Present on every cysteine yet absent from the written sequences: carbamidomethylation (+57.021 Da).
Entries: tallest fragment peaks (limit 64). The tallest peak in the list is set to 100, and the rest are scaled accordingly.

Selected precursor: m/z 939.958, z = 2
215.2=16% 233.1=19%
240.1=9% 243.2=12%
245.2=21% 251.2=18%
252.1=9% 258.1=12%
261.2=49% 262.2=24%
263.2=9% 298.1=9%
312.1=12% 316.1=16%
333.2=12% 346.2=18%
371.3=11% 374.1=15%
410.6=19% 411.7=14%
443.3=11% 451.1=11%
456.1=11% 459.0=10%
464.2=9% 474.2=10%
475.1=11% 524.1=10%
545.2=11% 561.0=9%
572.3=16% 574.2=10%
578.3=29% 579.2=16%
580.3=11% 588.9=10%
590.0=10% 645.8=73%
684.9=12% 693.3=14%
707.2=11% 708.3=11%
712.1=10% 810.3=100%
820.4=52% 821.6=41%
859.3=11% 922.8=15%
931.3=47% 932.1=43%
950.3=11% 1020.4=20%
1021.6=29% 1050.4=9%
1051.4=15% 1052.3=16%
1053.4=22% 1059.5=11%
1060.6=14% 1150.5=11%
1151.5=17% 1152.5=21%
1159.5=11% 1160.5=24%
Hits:
1. MELSEIRAELENMASR (prob. 0.99)
Formula: C76H131N23O28S2
Intensity explained: 47%
Backbone bonds with an ion: 10 of 15
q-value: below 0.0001
Protein match: Peptide chain release factor 2 (prfB, P28367)
Position in protein: 1-16
Organism: Bacillus subtilis
Fragment assignments: 262.2 is y2 | 333.2 is y3 | 464.2 is y4 | 578.3 is y5 | 820.4 is y7 | 1020.4 is y9 | 588.9 is y10(2+) | 645.8 is y11(2+) | 810.3 is y14(2+) | 261.2 is b2 | 374.1 is b3 | 859.3 is b7 | 1059.5 is b9 | 245.2 is y2-NH3 | 243.2 is b2-H2O | 443.3 is b4-H2O | 572.3 is b5-H2O | 233.1 is a2 | 346.2 is a3 | 931.3 is parent-H2O(2+)

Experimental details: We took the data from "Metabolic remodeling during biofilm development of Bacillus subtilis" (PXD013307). Sample: Bacillus subtilis subsp. subtilis NCIB 3610 = ATCC 6051 = DSM 10. Sample conditions: strain: NCIB 3610; material: pellicle biofilm cells; time: 28 h. The digest was prepared with trypsin. Fragmentation mode: HCD. Low-resolution MS/MS; allow 0.5 m/z on fragment masses.